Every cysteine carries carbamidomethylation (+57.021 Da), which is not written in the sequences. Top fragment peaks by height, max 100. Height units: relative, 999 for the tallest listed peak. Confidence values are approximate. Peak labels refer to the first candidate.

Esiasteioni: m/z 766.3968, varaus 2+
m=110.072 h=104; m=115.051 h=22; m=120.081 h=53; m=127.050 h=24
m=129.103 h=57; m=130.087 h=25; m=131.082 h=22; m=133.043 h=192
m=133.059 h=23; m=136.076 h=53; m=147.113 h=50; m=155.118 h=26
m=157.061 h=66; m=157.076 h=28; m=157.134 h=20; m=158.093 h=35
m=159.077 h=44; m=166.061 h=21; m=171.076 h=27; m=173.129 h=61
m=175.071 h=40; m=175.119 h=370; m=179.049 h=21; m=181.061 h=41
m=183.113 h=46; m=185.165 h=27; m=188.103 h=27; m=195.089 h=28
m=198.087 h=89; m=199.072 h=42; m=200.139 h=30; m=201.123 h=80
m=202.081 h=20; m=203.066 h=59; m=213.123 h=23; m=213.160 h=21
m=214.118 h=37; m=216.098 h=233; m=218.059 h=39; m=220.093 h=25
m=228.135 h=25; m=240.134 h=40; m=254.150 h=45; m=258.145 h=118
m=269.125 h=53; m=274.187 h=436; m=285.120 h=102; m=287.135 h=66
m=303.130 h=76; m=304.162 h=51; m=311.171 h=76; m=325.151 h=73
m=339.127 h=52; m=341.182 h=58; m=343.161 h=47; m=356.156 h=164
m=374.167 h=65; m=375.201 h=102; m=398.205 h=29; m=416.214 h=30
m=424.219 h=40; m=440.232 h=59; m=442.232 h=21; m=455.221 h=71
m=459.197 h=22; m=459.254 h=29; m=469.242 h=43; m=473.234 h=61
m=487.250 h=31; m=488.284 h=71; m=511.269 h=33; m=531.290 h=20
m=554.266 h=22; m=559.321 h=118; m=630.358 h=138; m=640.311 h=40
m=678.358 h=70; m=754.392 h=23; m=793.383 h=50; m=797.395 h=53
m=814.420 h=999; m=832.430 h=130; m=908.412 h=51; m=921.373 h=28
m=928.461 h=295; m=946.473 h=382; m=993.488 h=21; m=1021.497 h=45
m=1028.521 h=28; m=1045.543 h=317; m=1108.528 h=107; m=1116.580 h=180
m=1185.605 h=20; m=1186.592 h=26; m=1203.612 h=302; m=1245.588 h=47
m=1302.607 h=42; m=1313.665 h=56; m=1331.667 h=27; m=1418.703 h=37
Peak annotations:
| m/z | ion |
|---|---|
| 175.119 | y1 +R |
| 304.162 | y2 +E |
| 375.201 | y3 +A |
| 488.284 | y4 +L |
| 559.321 | y5 +A |
| 630.358 | y6 +A |
| 832.430 | y7 +W[+15.9949] |
| 946.473 | y8 +N |
| 1045.543 | y9 +V |
| 1116.580 | y10 +A |
| 1203.612 | y11 +S |
| 1331.667 | y12 +Q |
| 1418.703 | y13 +S |
| 201.123 | b2 +IS |
| 416.214 | b4 +QS |
| 487.250 | b5 +A |
| 158.093 | y1-NH3 |
| 287.135 | y2-NH3 |
| 814.420 | y7-H2O |
| 928.461 | y8-H2O |
| 1028.521 | y9-NH3 |
| 1185.605 | y11-H2O |
| 1186.592 | y11-NH3 |
| 1313.665 | y12-H2O |
| 183.113 | b2-H2O |
| 311.171 | b3-H2O |
| 398.205 | b4-H2O |
| 469.242 | b5-H2O |
| 173.129 | a2 |
| 459.254 | a5 |
| 131.082 | SA-CO internal |
| 159.077 | SA internal |
| 188.103 | SQ-CO internal |
| 198.087 | SQ-H2O internal |
| 214.118 | VN internal |
| 216.098 | SQ internal |
| 240.134 | SAV-H2O internal |
| 258.145 | SAV internal |
| 285.120 | SQS-H2O internal |
| 303.130 | SQS internal |
| 374.167 | SQSA internal |
| 459.197 | NW[+15.9949]AA internal |
Peptide call: ISQSAVNW[+15.9949]AALAER
Probability correct: 0.90
Formula: C66H106N20O22
Calculated mass: 1530.7791 Da
Mass error: -0.0 ppm
Intensity explained: 62%
Bond coverage: 13 of 13
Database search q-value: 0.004
Species: Spodoptera frugiperda
Neutral mass: 1530.779 Da
Order not fixed by the main ion series: none

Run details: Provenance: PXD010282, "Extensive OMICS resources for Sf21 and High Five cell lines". Species listed for the study: Spodoptera frugiperda and Trichoplusia ni. Proteolytic enzyme: trypsin. The software merged each recognised isotope cluster into one peak at charge 1.